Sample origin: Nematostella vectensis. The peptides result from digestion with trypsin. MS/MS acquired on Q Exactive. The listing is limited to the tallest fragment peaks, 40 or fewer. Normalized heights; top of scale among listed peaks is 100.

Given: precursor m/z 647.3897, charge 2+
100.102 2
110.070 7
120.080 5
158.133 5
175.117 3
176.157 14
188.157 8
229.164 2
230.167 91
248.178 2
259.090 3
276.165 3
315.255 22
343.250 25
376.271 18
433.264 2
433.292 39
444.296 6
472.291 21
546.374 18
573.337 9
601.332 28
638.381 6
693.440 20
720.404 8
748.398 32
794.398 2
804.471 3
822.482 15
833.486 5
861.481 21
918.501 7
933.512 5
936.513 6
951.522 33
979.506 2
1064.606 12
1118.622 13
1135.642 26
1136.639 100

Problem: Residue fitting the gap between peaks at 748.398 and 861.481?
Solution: The residue mass of leucine or isoleucine (L/I) is 113.084, which matches the gap of 113.083.

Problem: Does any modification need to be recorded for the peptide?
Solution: Yes. Mods: a TMT 6/10/11-plex tag on the N-terminus and a TMT 6/10/11-plex tag on K7.

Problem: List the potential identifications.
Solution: {"[TMT6plex]-IEEFIGK[TMT6plex]": 0.99}

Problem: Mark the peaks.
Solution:
| m/z | ion |
|---|---|
| 376.271 | y1 +K[TMT6plex] |
| 433.292 | y2 +G |
| 546.374 | y3 +I |
| 693.440 | y4 +F |
| 822.482 | y5 +E |
| 951.522 | y6 +E |
| 343.250 | b1 +[TMT6plex]-I |
| 472.291 | b2 +E |
| 601.332 | b3 +E |
| 748.398 | b4 +F |
| 861.481 | b5 +I |
| 918.501 | b6 +G |
| 804.471 | y5-H2O |
| 933.512 | y6-H2O |
| 315.255 | a1 |
| 444.296 | a2 |
| 573.337 | a3 |
| 720.404 | a4 |
| 833.486 | a5 |
| 638.381 | parent-H2O++ |
| 259.090 | internal EE |
| 120.080 | imm(F) |
| 230.167 | whole tag |

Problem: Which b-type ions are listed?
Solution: b1, b2, b3, b4, b5 and b6.

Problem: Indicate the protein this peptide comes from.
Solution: Zinc finger ZPR1-type domain-containing protein (NEMVEDRAFT_v1g186301, A7S6J5), residues 152 to 158.

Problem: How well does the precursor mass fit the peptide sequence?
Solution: The error is -7.5 ppm, given a calculated m/z of 647.3946.